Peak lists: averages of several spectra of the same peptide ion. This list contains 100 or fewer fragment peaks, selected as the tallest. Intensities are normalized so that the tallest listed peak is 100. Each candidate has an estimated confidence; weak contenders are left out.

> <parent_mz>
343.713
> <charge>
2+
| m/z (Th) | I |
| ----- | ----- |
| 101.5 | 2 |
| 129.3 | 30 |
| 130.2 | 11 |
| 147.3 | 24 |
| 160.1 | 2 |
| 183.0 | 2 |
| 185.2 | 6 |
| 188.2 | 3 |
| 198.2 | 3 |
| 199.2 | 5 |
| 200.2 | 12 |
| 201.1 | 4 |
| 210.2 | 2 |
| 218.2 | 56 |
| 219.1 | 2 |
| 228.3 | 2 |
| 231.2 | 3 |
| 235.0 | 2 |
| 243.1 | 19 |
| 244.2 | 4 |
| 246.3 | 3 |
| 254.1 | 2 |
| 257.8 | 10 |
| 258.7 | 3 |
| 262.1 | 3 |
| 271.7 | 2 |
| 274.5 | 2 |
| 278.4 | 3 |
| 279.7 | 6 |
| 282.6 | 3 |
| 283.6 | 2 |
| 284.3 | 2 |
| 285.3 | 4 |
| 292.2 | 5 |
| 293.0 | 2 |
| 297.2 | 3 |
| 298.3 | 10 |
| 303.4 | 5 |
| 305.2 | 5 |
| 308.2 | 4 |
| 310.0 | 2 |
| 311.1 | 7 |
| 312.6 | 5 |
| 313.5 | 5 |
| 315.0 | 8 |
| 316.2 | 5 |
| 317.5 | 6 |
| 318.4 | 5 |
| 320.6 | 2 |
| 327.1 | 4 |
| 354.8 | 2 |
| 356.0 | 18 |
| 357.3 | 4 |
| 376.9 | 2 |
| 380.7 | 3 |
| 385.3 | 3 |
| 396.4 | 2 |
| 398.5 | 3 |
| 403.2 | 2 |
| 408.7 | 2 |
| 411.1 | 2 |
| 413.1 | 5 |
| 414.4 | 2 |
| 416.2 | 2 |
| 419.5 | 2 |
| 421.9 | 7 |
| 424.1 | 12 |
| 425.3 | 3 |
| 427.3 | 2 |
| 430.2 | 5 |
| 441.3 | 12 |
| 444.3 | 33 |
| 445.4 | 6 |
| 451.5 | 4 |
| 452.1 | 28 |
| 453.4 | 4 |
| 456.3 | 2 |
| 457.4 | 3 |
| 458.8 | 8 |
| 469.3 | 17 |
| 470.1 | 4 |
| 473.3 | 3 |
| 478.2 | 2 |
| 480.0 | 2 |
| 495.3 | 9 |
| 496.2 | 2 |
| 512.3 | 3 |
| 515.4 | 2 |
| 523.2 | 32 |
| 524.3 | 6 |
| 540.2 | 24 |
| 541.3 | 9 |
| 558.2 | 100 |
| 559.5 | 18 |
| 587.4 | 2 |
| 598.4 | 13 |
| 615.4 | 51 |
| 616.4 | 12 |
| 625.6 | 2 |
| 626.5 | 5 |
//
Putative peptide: AGNLIAK (98%)
PTMs: none
Elemental formula: C30H55N9O9
Matched intensity: 53%
Residues whose order the peaks leave open: none
Interpreted peaks: b2 or y1-18 at 129.3; y1 at 147.3; y2-18 at 200.2; y2 at 218.2; b3 at 243.1; b4 at 356.0; a5 at 441.3; y4 at 444.3; y4 13C at 445.4; b5 at 469.3; b5 13C at 470.1; b6 at 540.2; b6 13C at 541.3; y5 at 558.2; y6-17 at 598.4; y6 at 615.4; y6 13C at 616.4

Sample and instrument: The sample derives from Escherichia coli. The spectra were recorded with CID fragmentation. Fragment tolerance: 0.5 m/z.